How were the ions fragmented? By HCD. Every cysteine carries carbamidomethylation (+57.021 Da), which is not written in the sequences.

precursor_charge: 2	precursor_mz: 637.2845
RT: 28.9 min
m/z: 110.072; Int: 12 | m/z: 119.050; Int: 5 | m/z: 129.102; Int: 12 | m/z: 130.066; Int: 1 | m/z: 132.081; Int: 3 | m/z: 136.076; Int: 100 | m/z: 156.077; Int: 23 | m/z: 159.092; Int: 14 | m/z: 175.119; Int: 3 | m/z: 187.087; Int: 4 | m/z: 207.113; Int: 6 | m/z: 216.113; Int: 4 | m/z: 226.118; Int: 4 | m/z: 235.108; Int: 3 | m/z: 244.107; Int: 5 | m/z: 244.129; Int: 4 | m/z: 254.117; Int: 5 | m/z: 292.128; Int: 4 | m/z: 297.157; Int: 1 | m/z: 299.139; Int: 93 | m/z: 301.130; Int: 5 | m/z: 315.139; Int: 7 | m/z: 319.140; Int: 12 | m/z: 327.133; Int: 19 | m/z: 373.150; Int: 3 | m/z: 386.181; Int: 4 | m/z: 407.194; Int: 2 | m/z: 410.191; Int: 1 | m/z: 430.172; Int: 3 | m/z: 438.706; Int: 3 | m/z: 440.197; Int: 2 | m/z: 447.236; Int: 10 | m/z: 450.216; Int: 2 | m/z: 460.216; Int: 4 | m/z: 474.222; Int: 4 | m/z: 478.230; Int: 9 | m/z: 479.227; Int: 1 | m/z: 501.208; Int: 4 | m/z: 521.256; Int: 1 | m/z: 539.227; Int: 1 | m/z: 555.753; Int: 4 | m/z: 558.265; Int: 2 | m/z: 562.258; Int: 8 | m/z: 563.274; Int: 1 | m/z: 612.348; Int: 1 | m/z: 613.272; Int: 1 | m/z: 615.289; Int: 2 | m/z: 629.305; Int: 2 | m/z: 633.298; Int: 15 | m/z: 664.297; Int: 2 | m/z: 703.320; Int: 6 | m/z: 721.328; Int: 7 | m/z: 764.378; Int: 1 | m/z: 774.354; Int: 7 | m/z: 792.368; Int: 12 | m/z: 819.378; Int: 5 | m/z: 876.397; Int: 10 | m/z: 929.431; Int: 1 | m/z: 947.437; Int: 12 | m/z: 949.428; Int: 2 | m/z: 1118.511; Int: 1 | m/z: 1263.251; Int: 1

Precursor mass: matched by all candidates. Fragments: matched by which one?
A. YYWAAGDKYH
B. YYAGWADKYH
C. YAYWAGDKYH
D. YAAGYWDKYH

Choice B, YYAGWADKYH. Ion types: b and y; matched: 9 for A, 13 for B, 9 for C and 7 for D.

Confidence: high
Fragment annotation:
| m/z | ion |
|---|---|
| 136.076 | immonium Y |
| 299.139 | a2 |
| 156.077 | y1 |
| 327.133 | b2 |
| 633.298 | y5 |
| 159.092 | immonium W |
| 947.437 | y8 |
| 319.140 | y2 |
| 110.072 | immonium H |
| 447.236 | y3 |
| 876.397 | y7 |
| 478.230 | internal-ADKY |
| 562.258 | y4 |
| 207.113 | internal-YA-CO |
| 819.378 | y6 |
| 244.107 | internal-GW |
| 301.130 | y2-H2O |
| 216.113 | internal-GW-CO |
| 555.753 | y9++ |
| 474.222 | y8++ |
| 244.129 | internal-DK |
| 292.128 | internal-YAG |
| 386.181 | internal-AGWA |
| 235.108 | internal-YA |
| 438.706 | y7++ |
| 373.150 | internal-WAD |
| 430.172 | internal-GWAD |
| 615.289 | y5-H2O |
| 407.194 | internal-DKY |
| 410.191 | y6++ |
| 929.431 | y8-H2O |